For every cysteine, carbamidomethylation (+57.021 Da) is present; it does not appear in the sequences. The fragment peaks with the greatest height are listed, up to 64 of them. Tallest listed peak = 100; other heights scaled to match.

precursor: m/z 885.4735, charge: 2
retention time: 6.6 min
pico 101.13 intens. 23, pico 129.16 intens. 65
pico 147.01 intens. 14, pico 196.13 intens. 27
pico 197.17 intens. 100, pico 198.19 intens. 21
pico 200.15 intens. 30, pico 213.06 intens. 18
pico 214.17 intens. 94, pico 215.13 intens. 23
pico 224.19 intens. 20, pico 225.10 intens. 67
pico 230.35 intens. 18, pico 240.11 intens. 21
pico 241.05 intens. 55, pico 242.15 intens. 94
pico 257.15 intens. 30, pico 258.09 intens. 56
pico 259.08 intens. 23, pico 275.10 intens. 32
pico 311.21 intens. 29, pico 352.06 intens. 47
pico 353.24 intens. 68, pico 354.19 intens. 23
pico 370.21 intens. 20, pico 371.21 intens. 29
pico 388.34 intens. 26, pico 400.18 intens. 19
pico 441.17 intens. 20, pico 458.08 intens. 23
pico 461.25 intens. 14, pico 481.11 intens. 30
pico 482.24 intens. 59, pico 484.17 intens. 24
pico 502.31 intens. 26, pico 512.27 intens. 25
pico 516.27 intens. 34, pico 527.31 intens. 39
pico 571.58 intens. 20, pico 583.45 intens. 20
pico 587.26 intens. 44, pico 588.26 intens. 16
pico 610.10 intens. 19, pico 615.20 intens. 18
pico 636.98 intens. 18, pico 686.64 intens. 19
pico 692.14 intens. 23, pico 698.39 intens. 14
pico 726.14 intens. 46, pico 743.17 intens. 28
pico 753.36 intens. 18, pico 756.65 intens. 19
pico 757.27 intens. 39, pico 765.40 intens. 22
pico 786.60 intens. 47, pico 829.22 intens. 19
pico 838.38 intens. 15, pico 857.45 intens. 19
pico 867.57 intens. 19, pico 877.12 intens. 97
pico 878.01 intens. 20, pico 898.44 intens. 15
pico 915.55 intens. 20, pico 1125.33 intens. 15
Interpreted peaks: y1 147.01; y2 275.10; y3 388.34; y4 516.27; y5 587.26; y7 786.60; b2 242.15; b3 370.21; b6 743.17; y2-H2O 257.15; y2-NH3 258.09; y3-NH3 371.21; y6-NH3 698.39; b2-H2O 224.19; b2-NH3 225.10; b3-H2O 352.06; b4-H2O 481.11; b4-NH3 482.24; b7-H2O 838.38; a1 101.13; a2 214.17; y5 13C 588.26
Leading candidate: QLQEEDLKAQAQLQK
Confidence: very high
Chemical formula: C75H128N22O27
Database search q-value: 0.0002
Measured neutral mass: 1768.932 Da
Residues the ladder does not order: Q1-L2, E4-D6, L7-K8, A9-Q10

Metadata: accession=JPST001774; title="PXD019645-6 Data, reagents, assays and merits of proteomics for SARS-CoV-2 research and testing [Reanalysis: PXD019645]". Cell line lysates digested to peptides, analysed on an Orbitrap Fusion Lumos; includes stable isotope labelled and PRM assays; these runs are reprocessed search results. The peptides come from proteins digested with trypsin. For these measurements the instrument was Orbitrap Fusion Lumos. Expect fragment mass errors of up to 0.5 m/z.